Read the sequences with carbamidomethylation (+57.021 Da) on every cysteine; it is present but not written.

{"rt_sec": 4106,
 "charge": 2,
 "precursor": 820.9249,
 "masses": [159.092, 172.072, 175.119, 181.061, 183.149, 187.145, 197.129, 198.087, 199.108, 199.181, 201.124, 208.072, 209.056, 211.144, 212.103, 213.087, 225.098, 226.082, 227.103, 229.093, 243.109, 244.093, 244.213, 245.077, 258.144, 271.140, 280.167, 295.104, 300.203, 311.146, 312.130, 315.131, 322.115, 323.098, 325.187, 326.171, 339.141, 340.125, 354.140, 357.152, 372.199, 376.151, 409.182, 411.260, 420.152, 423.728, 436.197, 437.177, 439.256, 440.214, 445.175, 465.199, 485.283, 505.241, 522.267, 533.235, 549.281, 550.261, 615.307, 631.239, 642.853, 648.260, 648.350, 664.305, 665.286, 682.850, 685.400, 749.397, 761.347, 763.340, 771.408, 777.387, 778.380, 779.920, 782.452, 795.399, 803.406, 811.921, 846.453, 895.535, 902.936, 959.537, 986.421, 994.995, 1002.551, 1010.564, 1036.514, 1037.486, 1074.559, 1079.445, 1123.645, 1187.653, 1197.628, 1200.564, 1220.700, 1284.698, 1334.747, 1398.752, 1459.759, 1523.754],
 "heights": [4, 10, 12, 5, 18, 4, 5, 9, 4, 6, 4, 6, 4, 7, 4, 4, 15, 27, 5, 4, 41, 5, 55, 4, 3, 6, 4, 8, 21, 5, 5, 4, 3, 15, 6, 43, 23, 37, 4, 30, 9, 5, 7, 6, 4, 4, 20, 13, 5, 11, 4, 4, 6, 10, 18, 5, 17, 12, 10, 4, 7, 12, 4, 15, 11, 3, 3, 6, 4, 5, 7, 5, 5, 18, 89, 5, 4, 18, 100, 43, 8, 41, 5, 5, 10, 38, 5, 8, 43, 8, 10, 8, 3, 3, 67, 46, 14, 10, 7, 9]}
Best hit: QNNPIDLPTVLGGM(ox)R (99%)
Elemental formula: C69H117N21O23S | Precursor mass error: +0.0 ppm | Share of listed intensity explained: 71% | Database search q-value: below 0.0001 | From protein: AP-2 complex subunit alpha (EHI_045710, A0A8U0WPP0) | Position in protein: 884-898 | Measured neutral mass: 1639.835 Da | Order taken from the database: Q1-N2, G12-M14
Peak annotations:
175.119: y1
183.149: internal-PI-CO
199.108: internal-PT
201.124: internal-TV
211.144: internal-PI
212.103: internal-NP
225.098: b2-H2O
226.082: b2-NH3
229.093: internal-NN
243.109: b2
325.187: internal-NPI
326.171: internal-PID
339.141: b3-H2O
340.125: b3-NH3
357.152: b3
372.199: y4-CH4SO
411.260: internal-LPTV
423.728: y8++
436.197: y4
437.177: b4-NH3
439.256: internal-PIDL
440.214: internal-NPID
485.283: y5-CH4SO
549.281: y5
550.261: b5-NH3
642.853: y12++
648.350: y6
664.305: b6-H2O
665.286: b6-NH3
685.400: y7-CH4SO
749.397: y7
777.387: b7-H2O
778.380: b7-NH3
782.452: y8-CH4SO
795.399: b7
811.921: precursor-H2O++
846.453: y8
895.535: y9-CH4SO
959.537: y9
1010.564: y10-CH4SO
1074.559: y10
1123.645: y11-CH4SO
1187.653: y11
1220.700: y12-CH4SO
1284.698: y12
1334.747: y13-CH4SO
1398.752: y13

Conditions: The material is from Entamoeba histolytica HM-1:IMSS. Sample conditions: strain: HM-1:IMSS; material: trophozoites; genotype: HA-EhRacM overexpression; treatment: DSP crosslinking; medium: BIS medium; extract: anti-HA co-immunoprecipitation eluate. Digest: trypsin. Instrument used: Orbitrap Fusion Lumos.